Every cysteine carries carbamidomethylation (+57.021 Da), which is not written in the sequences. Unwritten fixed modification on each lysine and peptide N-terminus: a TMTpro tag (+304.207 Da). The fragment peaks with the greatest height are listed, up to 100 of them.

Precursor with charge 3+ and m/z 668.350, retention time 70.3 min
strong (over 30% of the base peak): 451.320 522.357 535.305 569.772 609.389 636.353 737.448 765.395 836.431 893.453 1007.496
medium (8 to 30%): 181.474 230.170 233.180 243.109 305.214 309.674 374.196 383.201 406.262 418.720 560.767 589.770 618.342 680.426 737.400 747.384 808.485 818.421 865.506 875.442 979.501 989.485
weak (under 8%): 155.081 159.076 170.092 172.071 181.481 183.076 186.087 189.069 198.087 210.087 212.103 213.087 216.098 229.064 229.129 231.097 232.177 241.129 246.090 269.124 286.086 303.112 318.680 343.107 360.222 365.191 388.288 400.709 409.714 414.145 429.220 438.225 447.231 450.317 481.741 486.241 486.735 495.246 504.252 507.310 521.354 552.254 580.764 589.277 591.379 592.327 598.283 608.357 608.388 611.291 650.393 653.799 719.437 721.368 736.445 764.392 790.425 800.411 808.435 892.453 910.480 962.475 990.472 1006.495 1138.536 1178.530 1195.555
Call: TETEAGNMGAGASAK
P(correct): 99%
Elemental formula: C70[13C]14H141N19[15N]4O30S | Intensity explained: 72% | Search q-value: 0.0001 | Source protein: Inositol-tetrakisphosphate 1-kinase (Itpk1, Q8BYN3) | Protein positions: 374-388 | Organism: Mus musculus
Matched peaks: [(159.076, "internal-AS"), (172.071, "internal-GN"), (186.087, "internal-GAG"), (189.069, "internal-MG"), (198.087, "internal-GAS-H2O"), (213.087, "internal-ET-H2O"), (216.098, "internal-GAS"), (231.097, "internal-ET"), (243.109, "internal-AGN"), (246.090, "internal-NM"), (303.112, "internal-GNM"), (305.214, "whole tag"), (360.222, "y5-H2O(2+)"), (406.262, "b1"), (451.320, "y1"), (507.310, "a2"), (522.357, "y2"), (535.305, "b2"), (591.379, "y3-H2O"), (608.357, "a3"), (609.389, "y3"), (618.342, "b3-H2O"), (636.353, "b3"), (680.426, "y4"), (719.437, "y5-H2O"), (737.400, "a4"), (737.448, "y5"), (747.384, "b4-H2O"), (765.395, "b4"), (808.435, "a5"), (808.485, "y6"), (818.421, "b5-H2O"), (836.431, "b5"), (865.506, "y7"), (875.442, "b6-H2O"), (893.453, "b6"), (979.501, "a7"), (989.485, "b7-H2O"), (990.472, "b7-NH3"), (1007.496, "b7"), (1138.536, "b8"), (1178.530, "b9-NH3"), (1195.555, "b9")]

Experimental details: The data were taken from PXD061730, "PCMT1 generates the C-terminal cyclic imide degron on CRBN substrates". Species in the dataset: Homo sapiens and Mus musculus. Experimental condition: run type: fraction series; material: hippocampus; tmt channels: wild type and Crbn knockout mice (4 each); fraction: 14. Enzyme used for proteolysis: trypsin. The instrument in this experiment was Orbitrap Eclipse; ions were fragmented by HCD.